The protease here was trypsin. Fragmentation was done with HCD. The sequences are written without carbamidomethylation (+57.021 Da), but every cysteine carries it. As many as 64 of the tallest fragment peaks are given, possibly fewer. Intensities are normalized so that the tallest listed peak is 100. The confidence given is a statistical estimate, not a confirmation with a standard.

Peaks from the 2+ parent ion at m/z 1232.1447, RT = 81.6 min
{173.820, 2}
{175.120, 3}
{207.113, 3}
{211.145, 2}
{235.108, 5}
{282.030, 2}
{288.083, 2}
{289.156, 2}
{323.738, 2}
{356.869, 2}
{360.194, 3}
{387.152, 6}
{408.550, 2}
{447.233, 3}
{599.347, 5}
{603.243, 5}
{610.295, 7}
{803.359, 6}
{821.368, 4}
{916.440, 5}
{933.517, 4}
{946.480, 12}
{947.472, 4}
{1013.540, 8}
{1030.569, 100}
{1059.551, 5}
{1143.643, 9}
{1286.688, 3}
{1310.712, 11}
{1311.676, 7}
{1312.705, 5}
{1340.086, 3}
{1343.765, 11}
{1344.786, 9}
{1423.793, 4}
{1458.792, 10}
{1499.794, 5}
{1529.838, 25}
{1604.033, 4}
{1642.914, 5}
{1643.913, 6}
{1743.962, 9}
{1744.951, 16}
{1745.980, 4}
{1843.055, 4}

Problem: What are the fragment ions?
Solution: y1 175.120 | y3 360.194 | y4 447.233 | y5 610.295 | y8 933.517 | y9 1030.569 | y10 1143.643 | y12 1343.765 | y13 1458.792 | y14 1529.838 | y15 1642.914 | y16 1743.962 | y17 1843.055 | b2 235.108 | b8 821.368 | y9-NH3 1013.540 | b6-H2O 603.243 | b8-H2O 803.359 | b9-H2O 916.440 | a2 207.113 | int IP 211.145 | int GDD 288.083 | int VGDD 387.152 | y15 isotope 1643.913 | y16 isotope 1744.951

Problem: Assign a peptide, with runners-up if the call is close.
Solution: YAVGDDVTIADLSIPPLIYSANR
Certainty: confident
Next best: none found

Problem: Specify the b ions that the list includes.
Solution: b2 and b8.

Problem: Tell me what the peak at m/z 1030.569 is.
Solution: The peak at m/z 1030.569 is the ion y9, which here means the last 9 residues (PPLIYSANR), charge 1+.